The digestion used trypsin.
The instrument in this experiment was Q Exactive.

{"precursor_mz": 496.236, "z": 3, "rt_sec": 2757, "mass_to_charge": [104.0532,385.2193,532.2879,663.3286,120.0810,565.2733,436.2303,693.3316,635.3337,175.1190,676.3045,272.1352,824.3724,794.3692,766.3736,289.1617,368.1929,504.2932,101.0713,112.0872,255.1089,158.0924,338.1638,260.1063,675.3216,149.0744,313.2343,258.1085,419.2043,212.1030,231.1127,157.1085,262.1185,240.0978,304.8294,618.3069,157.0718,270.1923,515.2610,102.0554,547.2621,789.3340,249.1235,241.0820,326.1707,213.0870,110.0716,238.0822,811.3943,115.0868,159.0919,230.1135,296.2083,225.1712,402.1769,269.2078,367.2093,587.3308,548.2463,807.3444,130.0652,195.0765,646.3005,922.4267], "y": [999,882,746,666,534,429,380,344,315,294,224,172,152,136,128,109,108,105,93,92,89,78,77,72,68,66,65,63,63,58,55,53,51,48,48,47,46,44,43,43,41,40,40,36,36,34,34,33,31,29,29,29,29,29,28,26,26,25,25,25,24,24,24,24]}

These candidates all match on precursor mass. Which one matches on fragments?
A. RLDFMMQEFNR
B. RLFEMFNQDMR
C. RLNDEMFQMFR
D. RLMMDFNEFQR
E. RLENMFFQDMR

Candidate A: RLDFMMQEFNR.

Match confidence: 99%
Fragment assignments:
104.0532,immonium M
385.2193,b3
532.2879,b4
663.3286,b5
120.0810,immonium F
565.2733,y4
436.2303,y3
693.3316,y5
635.3337,a5
175.1190,y1
676.3045,y5-NH3
272.1352,y2-NH3
824.3724,y6
794.3692,b6
766.3736,a6
289.1617,y2
368.1929,b3-NH3
504.2932,a4
101.0713,immonium Q
112.0872,immonium R-NH3
158.0924,y1-NH3
338.1638,y5-H2O^2
260.1063,internal-MQ
675.3216,y5-H2O
258.1085,internal-QE
419.2043,y3-NH3
157.1085,y1-H2O
262.1185,internal-FN
240.0978,internal-QE-H2O
270.1923,b2
515.2610,b4-NH3
102.0554,immonium E
547.2621,y4-H2O
230.1135,internal-QE-CO
367.2093,b3-H2O
548.2463,y4-NH3
807.3444,y6-NH3
646.3005,b5-NH3
922.4267,b7